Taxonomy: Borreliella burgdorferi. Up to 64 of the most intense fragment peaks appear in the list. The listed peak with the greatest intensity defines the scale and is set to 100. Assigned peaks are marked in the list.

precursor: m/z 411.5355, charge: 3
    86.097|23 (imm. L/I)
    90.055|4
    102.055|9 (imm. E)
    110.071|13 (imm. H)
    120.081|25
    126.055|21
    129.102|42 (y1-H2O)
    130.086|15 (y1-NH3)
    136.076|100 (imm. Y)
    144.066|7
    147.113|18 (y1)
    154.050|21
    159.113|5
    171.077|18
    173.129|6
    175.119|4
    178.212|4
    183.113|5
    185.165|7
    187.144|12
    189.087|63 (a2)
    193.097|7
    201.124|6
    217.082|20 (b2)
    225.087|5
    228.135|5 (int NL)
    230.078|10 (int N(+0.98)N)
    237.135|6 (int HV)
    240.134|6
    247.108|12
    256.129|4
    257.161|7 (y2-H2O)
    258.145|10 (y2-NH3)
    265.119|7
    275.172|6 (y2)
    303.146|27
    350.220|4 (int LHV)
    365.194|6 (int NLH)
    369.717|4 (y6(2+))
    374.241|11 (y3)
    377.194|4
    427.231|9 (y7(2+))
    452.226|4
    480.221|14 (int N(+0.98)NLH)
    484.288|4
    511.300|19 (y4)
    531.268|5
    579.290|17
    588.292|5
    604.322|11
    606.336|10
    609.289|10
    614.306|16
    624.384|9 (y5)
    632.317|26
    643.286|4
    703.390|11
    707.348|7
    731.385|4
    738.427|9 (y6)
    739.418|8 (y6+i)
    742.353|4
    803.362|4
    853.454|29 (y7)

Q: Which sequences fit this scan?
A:
1. SEYN(+0.98)NLHVQK | very likely
2. SEYNN(+0.98)LHVQK | long shot
These differ only in where the modification sits.

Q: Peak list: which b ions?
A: b2.

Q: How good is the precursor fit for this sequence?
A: m/z (calc) = 411.5350; error = +1.1 ppm.